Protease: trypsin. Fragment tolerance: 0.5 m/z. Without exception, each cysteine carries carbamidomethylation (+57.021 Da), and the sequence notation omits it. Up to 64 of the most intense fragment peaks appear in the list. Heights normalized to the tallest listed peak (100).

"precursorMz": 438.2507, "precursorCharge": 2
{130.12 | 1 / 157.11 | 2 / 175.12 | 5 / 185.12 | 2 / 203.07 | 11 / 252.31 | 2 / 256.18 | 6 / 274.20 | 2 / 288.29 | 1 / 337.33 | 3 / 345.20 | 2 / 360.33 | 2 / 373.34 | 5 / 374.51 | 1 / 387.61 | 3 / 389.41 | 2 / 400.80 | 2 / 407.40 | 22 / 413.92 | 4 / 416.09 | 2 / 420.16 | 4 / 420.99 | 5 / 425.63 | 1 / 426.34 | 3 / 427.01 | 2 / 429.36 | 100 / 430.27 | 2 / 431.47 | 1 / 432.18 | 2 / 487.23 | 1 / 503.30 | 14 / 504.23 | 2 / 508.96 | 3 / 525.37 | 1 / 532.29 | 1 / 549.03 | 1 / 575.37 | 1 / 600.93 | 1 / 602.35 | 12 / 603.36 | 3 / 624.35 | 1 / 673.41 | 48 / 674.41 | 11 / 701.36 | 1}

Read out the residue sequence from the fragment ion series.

The precursor, m/z 438.2507 with charge state 2+, has neutral mass 874.487 Da.

y ions in order from the C-terminus, measured from water plus a proton (19.018):
y? 503.30: +484.28 = a gap that this step does not resolve
y? 602.35: +99.05 = V
y? 673.41: +71.06 = A
Difference between MH+ and the last y ion: 202.08 = a mass that would fit A + M, or D + S, or T + T

b series, read from the N-terminus, beginning at a proton (1.007):
b2 203.07: +202.06 = a mass that would fit A + M, or D + S, or T + T
b3 274.20: +71.13 = A
b4 373.34: +99.14 = V
b5 487.23: +113.89 = N
b7 701.36: +214.13 = a mass that would fit D + V, or L/I + T
Subtracting water and the last b ion from MH+: 156.12 = R

Putting the steps together: <202.06>AVN<214.13>R. This is not a full sequence.

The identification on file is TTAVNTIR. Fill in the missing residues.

TT accounts for the 202.06 gap (calc. 202.095).
TI accounts for the 214.13 gap (calc. 214.132).
Peptide mass: 874.487 Da (calculated).

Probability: 99%
Assignments:
157.11,y1-H2O
185.12,b2-H2O
203.07,b2
256.18,b3-H2O
274.20,b3
337.33,y6^2
345.20,a4
373.34,b4
374.51,b4 isotope
429.36,precursor-H2O^2
487.23,b5
503.30,y4
504.23,y4 isotope
602.35,y5
603.36,y5 isotope
673.41,y6
674.41,y6 isotope
701.36,b7